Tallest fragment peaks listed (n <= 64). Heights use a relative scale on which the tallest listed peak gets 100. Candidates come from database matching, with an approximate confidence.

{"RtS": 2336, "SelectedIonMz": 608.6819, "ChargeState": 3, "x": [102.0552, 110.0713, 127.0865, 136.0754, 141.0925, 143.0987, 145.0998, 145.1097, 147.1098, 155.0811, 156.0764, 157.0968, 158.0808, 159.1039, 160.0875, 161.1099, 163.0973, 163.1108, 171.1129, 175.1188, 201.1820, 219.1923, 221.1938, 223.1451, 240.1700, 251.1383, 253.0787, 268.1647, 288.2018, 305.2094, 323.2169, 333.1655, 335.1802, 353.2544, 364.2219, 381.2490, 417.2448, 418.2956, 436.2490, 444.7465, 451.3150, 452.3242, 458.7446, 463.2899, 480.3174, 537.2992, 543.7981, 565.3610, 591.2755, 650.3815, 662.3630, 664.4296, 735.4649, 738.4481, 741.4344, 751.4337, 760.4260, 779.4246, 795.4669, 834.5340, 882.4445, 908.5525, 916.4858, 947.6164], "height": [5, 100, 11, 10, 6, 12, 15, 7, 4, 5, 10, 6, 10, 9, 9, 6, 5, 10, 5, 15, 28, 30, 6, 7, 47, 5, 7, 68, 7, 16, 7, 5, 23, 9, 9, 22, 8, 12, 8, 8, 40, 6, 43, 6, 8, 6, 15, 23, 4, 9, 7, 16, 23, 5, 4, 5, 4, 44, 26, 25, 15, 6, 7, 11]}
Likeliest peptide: (itraq8)-MTLEHIGMGVK(itraq8) (99%)
Molecular formula: C66[13C]14H138N20[15N]2O21S2
Theoretical neutral mass: 1823.0259 Da
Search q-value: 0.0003
From protein: G-protein coupled receptors family 1 profile domain-containing protein (C7M84_013342, A0A3R7NWC5)
Location: 646-656
Precursor neutral mass: 1823.024 Da
Ions assigned: 451.3150 -> y1+ | 738.4481 -> y4+ | 795.4669 -> y5+ | 908.5525 -> y6+ | 436.2490 -> b1+ | 537.2992 -> b2+ | 650.3815 -> b3+ | 779.4246 -> b4+ | 916.4858 -> b5+ | 458.7446 -> b5++ | 543.7981 -> b7++ | 751.4337 -> a4+ | 102.0552 -> Imm-E | 110.0713 -> Imm-H | 305.2094 -> cleaved tag

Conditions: The origin of the sample is Penaeus vannamei. Cleaved with trypsin. Run on Q Exactive HF.